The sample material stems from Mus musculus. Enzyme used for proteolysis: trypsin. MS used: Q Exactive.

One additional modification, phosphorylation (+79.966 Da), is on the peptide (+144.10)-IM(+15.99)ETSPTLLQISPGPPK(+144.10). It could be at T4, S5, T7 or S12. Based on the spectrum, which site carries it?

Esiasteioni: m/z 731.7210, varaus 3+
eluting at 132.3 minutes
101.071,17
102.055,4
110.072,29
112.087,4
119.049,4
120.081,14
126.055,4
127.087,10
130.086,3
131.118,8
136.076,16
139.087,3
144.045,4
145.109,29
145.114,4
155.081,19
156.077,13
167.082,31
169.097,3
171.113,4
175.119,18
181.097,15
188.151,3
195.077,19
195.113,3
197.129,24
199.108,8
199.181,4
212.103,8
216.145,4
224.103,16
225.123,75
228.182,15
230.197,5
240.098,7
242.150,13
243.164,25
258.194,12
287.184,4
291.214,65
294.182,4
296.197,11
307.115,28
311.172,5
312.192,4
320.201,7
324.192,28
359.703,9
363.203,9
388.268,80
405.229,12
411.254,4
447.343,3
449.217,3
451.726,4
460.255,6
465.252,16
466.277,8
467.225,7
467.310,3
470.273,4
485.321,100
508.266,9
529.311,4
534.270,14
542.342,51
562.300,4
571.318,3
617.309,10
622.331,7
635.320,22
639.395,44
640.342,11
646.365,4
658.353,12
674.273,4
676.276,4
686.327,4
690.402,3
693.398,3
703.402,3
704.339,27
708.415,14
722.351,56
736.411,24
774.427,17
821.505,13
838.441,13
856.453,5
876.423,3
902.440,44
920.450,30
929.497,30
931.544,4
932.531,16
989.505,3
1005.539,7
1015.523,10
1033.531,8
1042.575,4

S12 carries the modification: (+144.10)-IM(+15.99)ETSPTLLQIS(+79.97)PGPPK(+144.10). A modification at S12 accounts for b7 at 920.450 and b8 at 1033.531, whereas one at T7 does not. Supporting ion data: b5 at 722.351, y12(2+) at 736.411 and b7 at 920.450. Fit: S12, not S5. Compatible with b5 at 722.351, y12(2+) at 736.411 and b7 at 920.450: S12. Not compatible: T4.

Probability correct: 99%
Peak identities:
291.214	y1 +K(+144.10)
388.268	y2 +P
485.321	y3 +P
243.164	y3(2+)
542.342	y4 +G
639.395	y5 +P
320.201	y5(2+)
736.411	y12(2+)
258.194	b1 +(+144.10)-I
405.229	b2 +M(+15.99)
534.270	b3 +E
635.320	b4 +T
722.351	b5 +S
920.450	b7 +PT
1033.531	b8 +L
467.310	y3-H2O
708.415	y6-H3PO4
821.505	y7-H3PO4
411.254	y7-H3PO4(2+)
451.726	y7-NH3(2+)
470.273	b3-CH4SO
571.318	b4-CH4SO
617.309	b4-H2O
658.353	b5-CH4SO
704.339	b5-H2O
856.453	b7-CH4SO
902.440	b7-H2O
1015.523	b8-H2O
230.197	a1
1005.539	a8
127.087	PG-CO internal
155.081	PG internal
171.113	PT-CO internal
181.097	PT-H2O internal
195.113	PP internal
199.108	PT internal
242.150	LQ internal
294.182	PTL-H2O internal
312.192	PTL internal
101.071	Imm-Q
102.055	Imm-E
145.109	tag ion